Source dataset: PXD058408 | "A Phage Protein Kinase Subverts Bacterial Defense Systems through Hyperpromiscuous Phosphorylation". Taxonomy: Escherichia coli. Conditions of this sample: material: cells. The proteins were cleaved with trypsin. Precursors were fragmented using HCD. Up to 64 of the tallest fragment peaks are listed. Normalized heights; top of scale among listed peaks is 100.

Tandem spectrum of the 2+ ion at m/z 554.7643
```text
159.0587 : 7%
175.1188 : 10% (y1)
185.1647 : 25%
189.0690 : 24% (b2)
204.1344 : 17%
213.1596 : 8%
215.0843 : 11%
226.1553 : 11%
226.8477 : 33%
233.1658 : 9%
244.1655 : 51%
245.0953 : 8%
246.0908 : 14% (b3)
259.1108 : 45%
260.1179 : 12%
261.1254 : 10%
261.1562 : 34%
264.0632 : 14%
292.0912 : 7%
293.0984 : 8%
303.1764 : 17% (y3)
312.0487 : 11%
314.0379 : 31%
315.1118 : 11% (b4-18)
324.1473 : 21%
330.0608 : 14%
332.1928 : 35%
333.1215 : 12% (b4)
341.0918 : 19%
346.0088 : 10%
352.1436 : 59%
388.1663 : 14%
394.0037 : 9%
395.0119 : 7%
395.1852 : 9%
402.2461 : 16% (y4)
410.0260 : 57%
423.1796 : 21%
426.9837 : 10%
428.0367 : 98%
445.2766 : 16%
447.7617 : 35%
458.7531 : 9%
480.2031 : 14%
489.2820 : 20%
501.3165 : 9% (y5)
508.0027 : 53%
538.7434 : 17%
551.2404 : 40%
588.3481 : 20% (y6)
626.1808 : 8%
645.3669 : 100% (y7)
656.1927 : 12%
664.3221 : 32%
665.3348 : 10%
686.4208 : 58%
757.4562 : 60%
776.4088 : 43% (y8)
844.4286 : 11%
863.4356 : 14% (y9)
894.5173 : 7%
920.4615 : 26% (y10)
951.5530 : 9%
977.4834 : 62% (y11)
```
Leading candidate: MGGSMGSVVGAR
Conf.: 99%
Chemical formula: C43H77N15O15S2
Matched intensity: 25%
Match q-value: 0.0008
Taxon: Escherichia coli
Observed mass: 1107.514 Da
Residues the ladder does not order: G10-A11